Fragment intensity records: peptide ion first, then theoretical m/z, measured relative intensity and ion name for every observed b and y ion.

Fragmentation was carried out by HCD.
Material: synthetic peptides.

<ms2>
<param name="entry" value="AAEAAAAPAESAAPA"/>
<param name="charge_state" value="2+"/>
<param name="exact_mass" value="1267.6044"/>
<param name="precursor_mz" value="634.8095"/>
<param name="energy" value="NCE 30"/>
<masses>143.081 187.108 258.145 272.124 343.161 414.198 485.235 556.273 713.346 784.384 853.405 940.437 1011.474 1082.511</masses>
<heights>0.04 1.00 0.08 0.07 0.08 0.09 0.18 0.16 0.06 0.01 0.02 0.04 0.03 0.02</heights>
<ann>"b2" "y2" "y3" "b3" "b4" "b5" "b6" "b7" "y8" "y9" "b10" "b11" "b12" "b13"</ann>
</ms2>

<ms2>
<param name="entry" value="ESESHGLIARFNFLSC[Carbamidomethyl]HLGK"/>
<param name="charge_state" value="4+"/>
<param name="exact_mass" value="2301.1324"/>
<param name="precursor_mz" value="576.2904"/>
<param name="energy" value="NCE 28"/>
<masses>147.113 204.134 217.082 227.642 307.658 317.218 351.174 454.277 578.315 614.308 614.309 624.002 653.012 671.331 689.856 696.027 701.340 719.350 725.037 725.375 744.865 781.917</masses>
<heights>0.17 0.22 0.08 0.07 0.06 0.09 0.15 0.06 0.07 0.13 0.13 0.25 0.28 0.32 0.08 0.35 1.00 0.18 0.29 0.60 0.32 0.17</heights>
<ann>"y1" "y2" "b2" "y4²⁺" "y5²⁺" "y3" "y6²⁺" "y4" "y15³⁺" "y5" "b11²⁺" "y16³⁺" "y17³⁺" "b12²⁺" "y11²⁺" "y18³⁺" "y6" "b19³⁺" "y19³⁺" "y12²⁺" "b13²⁺" "y13²⁺"</ann>
</ms2>

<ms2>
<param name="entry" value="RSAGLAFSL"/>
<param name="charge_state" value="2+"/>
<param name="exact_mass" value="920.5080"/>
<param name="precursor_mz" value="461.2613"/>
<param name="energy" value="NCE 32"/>
<masses>132.102 219.134 244.140 278.664 315.178 352.198 366.202 372.199 395.714 485.283 556.320 678.382 703.389 790.421</masses>
<heights>0.34 0.56 0.01 0.02 0.01 0.01 0.01 0.05 0.01 0.29 1.00 0.01 0.58 0.21</heights>
<ann>"y1" "y2" "b2" "b6²⁺" "b3" "b7²⁺" "y3" "b4" "b8²⁺" "b5" "b6" "y7" "b7" "b8"</ann>
</ms2>

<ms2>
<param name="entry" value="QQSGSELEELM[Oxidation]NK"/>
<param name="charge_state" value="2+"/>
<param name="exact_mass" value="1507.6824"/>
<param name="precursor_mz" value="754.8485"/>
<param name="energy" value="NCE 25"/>
<masses>147.113 257.124 261.156 344.156 390.184 401.178 408.191 488.210 521.275 554.763 583.274 617.253 626.790 650.318 730.337 779.360 859.379 892.444 988.422 1021.487 1108.519 1165.541 1248.541 1252.573 1362.584 1380.631</masses>
<heights>0.08 0.57 0.41 0.09 0.01 0.03 0.57 0.03 0.50 0.03 0.04 0.04 0.23 0.73 0.04 1.00 0.04 0.88 0.03 0.45 0.25 0.41 0.02 0.96 0.02 0.02</heights>
<ann>"y1" "b2" "y2" "b3" "y6²⁺" "b4" "y3" "b5" "y4" "y9²⁺" "y10²⁺" "b6" "y11²⁺" "y5" "b7" "y6" "b8" "y7" "b9" "y8" "y9" "y10" "b11" "y11" "b12" "y12"</ann>
</ms2>

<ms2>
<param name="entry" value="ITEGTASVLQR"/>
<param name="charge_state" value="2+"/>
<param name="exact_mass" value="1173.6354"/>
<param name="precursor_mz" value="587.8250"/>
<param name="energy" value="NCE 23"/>
<masses>175.119 215.139 303.178 337.203 344.182 387.727 401.203 416.262 480.759 502.251 515.330 531.283 573.288 602.362 660.320 673.399 759.388 774.447 831.468 872.472 960.511 1000.531 1061.559</masses>
<heights>0.08 0.55 0.14 0.01 0.06 0.01 0.06 0.28 0.26 0.10 0.18 0.43 0.13 0.55 0.03 0.53 0.03 0.25 0.71 0.02 1.00 0.01 0.24</heights>
<ann>"y1" "b2" "y2" "y6²⁺" "b3" "y7²⁺" "b4" "y3" "y9²⁺" "b5" "y4" "y10²⁺" "b6" "y5" "b7" "y6" "b8" "y7" "y8" "b9" "y9" "b10" "y10"</ann>
</ms2>

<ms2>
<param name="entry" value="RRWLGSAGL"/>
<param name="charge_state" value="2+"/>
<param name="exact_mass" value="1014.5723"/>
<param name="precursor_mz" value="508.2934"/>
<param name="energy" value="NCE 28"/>
<masses>132.102 189.123 260.160 306.690 313.210 335.201 347.193 378.717 414.235 442.746 499.289 517.298 703.377 859.478 884.485</masses>
<heights>0.39 0.43 0.05 0.09 0.10 0.06 0.04 0.15 0.11 0.56 1.00 0.07 0.10 0.06 0.11</heights>
<ann>"y1" "y2" "y3" "b4²⁺" "b2" "b5²⁺" "y4" "b6²⁺" "b7²⁺" "b8²⁺" "b3" "y6" "y7" "y8" "b8"</ann>
</ms2>

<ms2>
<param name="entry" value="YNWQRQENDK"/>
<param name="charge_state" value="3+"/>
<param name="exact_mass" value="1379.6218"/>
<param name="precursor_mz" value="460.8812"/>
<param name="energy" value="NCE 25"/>
<masses>147.113 262.140 278.114 374.680 376.183 395.196 459.225 464.193 505.225 552.265 592.251 609.286 617.765 633.284 789.385 917.444</masses>
<heights>0.03 0.01 0.14 0.01 0.02 0.10 0.18 0.01 0.02 1.00 0.06 0.80 0.02 0.02 0.01 0.01</heights>
<ann>"y1" "y2" "b2" "b5²⁺" "y3" "y6²⁺" "y7²⁺" "b3" "y4" "y8²⁺" "b4" "y9²⁺" "b9²⁺" "y5" "y6" "y7"</ann>
</ms2>

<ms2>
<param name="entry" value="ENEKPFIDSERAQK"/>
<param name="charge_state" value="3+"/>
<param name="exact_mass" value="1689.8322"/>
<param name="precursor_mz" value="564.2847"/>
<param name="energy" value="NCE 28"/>
<masses>147.113 244.093 251.658 275.171 346.208 359.696 373.135 417.209 429.721 473.751 501.230 502.310 547.285 595.812 631.352 659.859 673.323 708.841 718.384 724.381 745.352 772.871 781.402 833.411 858.436 946.495 973.463 1093.564 1190.616</masses>
<heights>0.14 0.07 0.05 0.02 0.01 0.33 0.05 0.09 0.01 0.05 0.01 0.03 0.05 1.00 0.03 0.21 0.01 0.04 0.11 0.17 0.05 0.15 0.06 0.19 0.01 0.04 0.04 0.01 0.03</heights>
<ann>"y1" "b2" "y4²⁺" "y2" "y3" "y6²⁺" "b3" "y7²⁺" "b7²⁺" "y8²⁺" "b4" "y4" "y9²⁺" "y10²⁺" "y5" "y11²⁺" "b11²⁺" "b12²⁺" "y6" "y12²⁺" "b6" "b13²⁺" "y13²⁺" "y7" "b7" "y8" "b8" "y9" "y10"</ann>
</ms2>

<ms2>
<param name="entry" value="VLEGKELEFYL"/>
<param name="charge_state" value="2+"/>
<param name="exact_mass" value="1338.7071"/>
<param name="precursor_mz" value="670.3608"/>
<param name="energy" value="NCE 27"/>
<masses>132.102 213.160 295.165 342.202 399.224 442.234 449.748 523.282 527.319 564.285 571.276 604.814 620.827 656.361 684.360 769.445 813.403 898.488 941.498 998.519 1045.556 1127.562 1208.620 1240.646</masses>
<heights>0.16 0.41 0.67 0.06 0.01 0.06 0.06 0.11 0.04 0.01 0.02 0.03 0.02 0.06 0.01 0.11 0.01 0.43 0.02 0.15 1.00 0.43 0.14 0.05</heights>
<ann>"y1" "b2" "y2" "b3" "b4" "y3" "b8²⁺" "b9²⁺" "b5" "y9²⁺" "y4" "b10²⁺" "y10²⁺" "b6" "y5" "b7" "y6" "b8" "y7" "y8" "b9" "y9" "b10" "y10"</ann>
</ms2>

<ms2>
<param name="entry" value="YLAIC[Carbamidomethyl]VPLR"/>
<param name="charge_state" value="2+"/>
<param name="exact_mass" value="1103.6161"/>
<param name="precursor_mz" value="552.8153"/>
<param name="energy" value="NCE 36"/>
<masses>175.119 277.155 288.203 322.681 348.192 379.223 385.256 484.324 644.355 757.439 828.476 941.560</masses>
<heights>0.10 0.42 0.01 0.01 0.13 0.01 0.19 0.13 0.52 0.32 1.00 0.09</heights>
<ann>"y1" "b2" "y2" "y5²⁺" "b3" "y6²⁺" "y3" "y4" "y5" "y6" "y7" "y8"</ann>
</ms2>

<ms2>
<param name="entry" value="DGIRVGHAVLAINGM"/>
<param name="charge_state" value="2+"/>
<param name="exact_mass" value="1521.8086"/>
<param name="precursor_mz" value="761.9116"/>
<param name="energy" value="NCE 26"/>
<masses>150.058 207.080 321.123 403.717 434.207 442.241 453.251 505.244 509.793 541.309 545.312 601.854 618.328 658.875 687.386 704.398 735.390 806.427 905.495 1018.579 1089.616 1202.700</masses>
<heights>0.09 0.02 0.15 0.11 0.10 0.03 0.24 0.07 0.46 0.03 1.00 0.27 0.10 0.38 0.26 0.14 0.06 0.06 0.19 0.16 0.18 0.14</heights>
<ann>"y1" "y2" "y3" "b8²⁺" "y4" "b4" "b9²⁺" "y5" "b10²⁺" "b5" "b11²⁺" "b12²⁺" "y6" "b13²⁺" "b14²⁺" "y14²⁺" "b7" "b8" "b9" "b10" "b11" "b12"</ann>
</ms2>

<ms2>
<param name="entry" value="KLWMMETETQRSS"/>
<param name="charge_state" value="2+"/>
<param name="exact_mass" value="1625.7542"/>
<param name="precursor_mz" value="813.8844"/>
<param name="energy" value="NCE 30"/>
<masses>242.186 349.183 428.266 559.306 578.289 690.347 808.380 937.422 1068.463 1199.503 1385.582</masses>
<heights>0.27 0.12 0.30 0.25 0.26 0.27 0.55 0.70 1.00 0.95 0.78</heights>
<ann>"b2" "y3" "b3" "b4" "y5" "b5" "y7" "y8" "y9" "y10" "y11"</ann>
</ms2>

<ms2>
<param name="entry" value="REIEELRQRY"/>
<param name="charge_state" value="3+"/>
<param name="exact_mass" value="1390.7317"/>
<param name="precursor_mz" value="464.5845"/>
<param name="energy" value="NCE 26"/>
<masses>182.081 338.182 368.217 432.738 466.241 528.278 553.801 618.323 657.320</masses>
<heights>0.06 0.12 1.00 0.16 0.04 0.10 0.04 0.05 0.45</heights>
<ann>"y1" "y2" "y5²⁺" "y6²⁺" "y3" "b4" "y8²⁺" "y9²⁺" "b5"</ann>
</ms2>